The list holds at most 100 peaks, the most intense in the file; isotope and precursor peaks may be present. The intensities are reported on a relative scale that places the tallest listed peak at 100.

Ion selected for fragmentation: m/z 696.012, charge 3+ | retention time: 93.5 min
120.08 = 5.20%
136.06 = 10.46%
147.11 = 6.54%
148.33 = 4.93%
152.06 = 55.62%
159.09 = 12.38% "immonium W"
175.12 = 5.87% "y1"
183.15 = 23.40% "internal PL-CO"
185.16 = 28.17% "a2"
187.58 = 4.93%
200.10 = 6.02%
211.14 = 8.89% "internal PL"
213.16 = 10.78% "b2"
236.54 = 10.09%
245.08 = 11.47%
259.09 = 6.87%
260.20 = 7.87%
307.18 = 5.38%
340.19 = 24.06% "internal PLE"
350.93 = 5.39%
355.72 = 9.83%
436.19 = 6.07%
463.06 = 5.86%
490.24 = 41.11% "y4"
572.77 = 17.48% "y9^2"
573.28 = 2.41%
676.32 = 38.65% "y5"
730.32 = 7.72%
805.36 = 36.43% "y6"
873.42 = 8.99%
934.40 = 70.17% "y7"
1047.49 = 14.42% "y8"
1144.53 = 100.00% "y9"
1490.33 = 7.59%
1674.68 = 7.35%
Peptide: LVANDSQLTPLEEWSNNR
Assignment confidence: probable, 90%
Modifications: none; Chemical formula: C89H140N26O32; Explained intensity: 69%; From protein: Outer kinetochore KNL1 complex subunit KNL1 (KNL1, Q8NG31); Taxon: Homo sapiens; Order taken from the database: L1-V2, A3-T9, S15-N17

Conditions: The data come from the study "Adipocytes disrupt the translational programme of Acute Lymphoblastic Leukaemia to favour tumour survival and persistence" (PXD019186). Sample source (organism): Homo sapiens. Conditions of this sample: strain: Nalm-6; material: leukaemia cells isolated from co-culture; health: acute lymphoblastic leukaemia; medium: RPMI 1640 with 10% FBS; extract: phosphopeptides (TiO2 enrichment). For digestion, trypsin was used. Spectrometer: Q Exactive.